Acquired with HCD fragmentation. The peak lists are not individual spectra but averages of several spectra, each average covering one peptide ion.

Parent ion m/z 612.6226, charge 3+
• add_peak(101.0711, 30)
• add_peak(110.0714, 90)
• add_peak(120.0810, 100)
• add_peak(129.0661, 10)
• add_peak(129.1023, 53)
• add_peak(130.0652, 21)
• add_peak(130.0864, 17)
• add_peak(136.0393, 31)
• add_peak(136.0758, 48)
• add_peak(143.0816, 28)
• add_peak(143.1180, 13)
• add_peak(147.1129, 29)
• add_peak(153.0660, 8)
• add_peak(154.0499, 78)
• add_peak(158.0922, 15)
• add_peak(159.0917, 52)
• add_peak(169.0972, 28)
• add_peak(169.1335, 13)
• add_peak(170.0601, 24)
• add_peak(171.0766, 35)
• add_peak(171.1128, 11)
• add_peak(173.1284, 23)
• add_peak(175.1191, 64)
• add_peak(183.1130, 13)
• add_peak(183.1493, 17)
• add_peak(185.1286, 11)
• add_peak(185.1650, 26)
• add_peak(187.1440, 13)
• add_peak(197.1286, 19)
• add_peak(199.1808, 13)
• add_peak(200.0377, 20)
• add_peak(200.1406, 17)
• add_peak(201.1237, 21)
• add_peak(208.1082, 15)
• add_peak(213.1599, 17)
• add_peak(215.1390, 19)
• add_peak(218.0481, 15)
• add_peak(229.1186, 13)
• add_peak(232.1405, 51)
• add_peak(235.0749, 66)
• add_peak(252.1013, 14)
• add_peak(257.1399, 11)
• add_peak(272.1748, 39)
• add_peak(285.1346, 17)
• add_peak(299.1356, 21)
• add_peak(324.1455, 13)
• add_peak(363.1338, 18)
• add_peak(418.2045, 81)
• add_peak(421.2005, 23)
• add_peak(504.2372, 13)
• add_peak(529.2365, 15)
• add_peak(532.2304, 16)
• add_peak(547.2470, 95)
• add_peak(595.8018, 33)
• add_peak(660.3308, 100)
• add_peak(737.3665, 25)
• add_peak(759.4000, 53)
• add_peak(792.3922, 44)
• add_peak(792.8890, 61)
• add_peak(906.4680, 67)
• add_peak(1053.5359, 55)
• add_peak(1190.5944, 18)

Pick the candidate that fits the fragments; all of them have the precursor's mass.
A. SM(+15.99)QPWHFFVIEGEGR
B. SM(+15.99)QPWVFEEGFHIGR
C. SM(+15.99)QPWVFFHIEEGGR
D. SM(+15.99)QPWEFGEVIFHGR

Pick A, SM(+15.99)QPWHFFVIEGEGR. Count the b and y ions that match: 13 for A, 7 for B, 10 for C and 7 for D.

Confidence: confident, 99%
Matched peaks: imm(Q) at 101.07, imm(H) at 110.07, imm(F) at 120.08, y1-17 at 158.09, imm(W) at 159.09, b2-64 at 171.08, y1 at 175.12, int. VI-28 at 185.17, int. VI at 213.16, y2 at 232.14, b2 at 235.07, int. HF-28 at 257.14, int. HF at 285.13, b3-64 at 299.14, int. WH at 324.15, b3 at 363.13, y4 at 418.20, int. PWH at 421.20, y5-18 at 529.24, y5 at 547.25, y10^2 at 595.80, y6 at 660.33, y12^2 at 737.37, y7 at 759.40, y13-18^2 at 792.39, y13-17^2 at 792.89, y8 at 906.47, y9 at 1053.54, y10 at 1190.59